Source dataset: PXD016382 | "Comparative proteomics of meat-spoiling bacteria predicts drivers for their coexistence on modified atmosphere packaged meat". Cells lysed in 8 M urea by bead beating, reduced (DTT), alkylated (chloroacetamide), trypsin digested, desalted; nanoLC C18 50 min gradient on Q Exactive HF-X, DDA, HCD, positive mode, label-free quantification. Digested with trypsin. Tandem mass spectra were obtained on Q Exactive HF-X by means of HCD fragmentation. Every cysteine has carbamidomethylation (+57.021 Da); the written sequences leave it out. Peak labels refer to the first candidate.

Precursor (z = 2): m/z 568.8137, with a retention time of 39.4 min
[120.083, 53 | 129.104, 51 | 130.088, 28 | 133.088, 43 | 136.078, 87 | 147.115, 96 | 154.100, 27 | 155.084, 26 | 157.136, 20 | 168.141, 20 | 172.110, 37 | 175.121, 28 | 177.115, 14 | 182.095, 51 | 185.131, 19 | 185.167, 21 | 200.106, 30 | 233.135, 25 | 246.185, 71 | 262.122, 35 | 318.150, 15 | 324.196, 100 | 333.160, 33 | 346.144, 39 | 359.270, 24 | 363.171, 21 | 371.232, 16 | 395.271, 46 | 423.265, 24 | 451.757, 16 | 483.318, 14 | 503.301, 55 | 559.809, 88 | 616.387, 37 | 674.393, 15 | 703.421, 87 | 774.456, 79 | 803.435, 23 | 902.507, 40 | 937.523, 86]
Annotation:
- 175.121: y1
- 503.301: y4
- 616.387: y5
- 703.421: y6
- 774.456: y7
- 937.523: y8
- 200.106: b2
- 363.171: b3
- 182.095: b2-18
- 346.144: b3-17
- 172.110: a2
- 559.809: parent-18^2
- 136.078: imm Y
Putative peptide: QAYASLSLQR
Estimated probability: 99%
Could also be: n/a
Explained intensity: 44%; Backbone bonds with an ion: 6 of 9; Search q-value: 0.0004; Observed mass: 1135.613 Da